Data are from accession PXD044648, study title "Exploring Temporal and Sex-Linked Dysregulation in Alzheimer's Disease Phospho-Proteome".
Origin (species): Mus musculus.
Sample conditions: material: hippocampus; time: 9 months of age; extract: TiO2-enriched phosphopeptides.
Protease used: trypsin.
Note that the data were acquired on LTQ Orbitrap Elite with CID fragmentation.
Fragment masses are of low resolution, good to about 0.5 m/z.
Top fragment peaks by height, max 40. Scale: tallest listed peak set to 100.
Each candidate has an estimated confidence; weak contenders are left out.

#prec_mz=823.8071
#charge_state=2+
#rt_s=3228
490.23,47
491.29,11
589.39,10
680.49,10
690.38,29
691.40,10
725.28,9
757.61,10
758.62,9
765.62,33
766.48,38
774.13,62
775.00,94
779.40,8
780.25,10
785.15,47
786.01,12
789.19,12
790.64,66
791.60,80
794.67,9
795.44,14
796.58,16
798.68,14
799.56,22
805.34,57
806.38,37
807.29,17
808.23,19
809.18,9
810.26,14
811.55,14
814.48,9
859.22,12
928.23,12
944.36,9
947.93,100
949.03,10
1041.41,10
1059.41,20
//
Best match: DS(+79.97)DDDDDVTVTVDR - 90%
Formula: C60H96N17O35P | Theoretical neutral mass: 1645.5992 Da | Precursor error: +0.3 ppm | Matched intensity: 26% | Species: Mus musculus | Order not shown by the fragments: S2-V8, T11-R14
Identified fragments:
* 490.23 = y4
* 491.29 = y4 M+1
* 589.39 = y5
* 690.38 = y6
* 691.40 = y6 M+1
* 766.48 = y13++
* 775.00 = precursor-H3PO4++
* 859.22 = b8-H3PO4
* 1059.41 = b10-H3PO4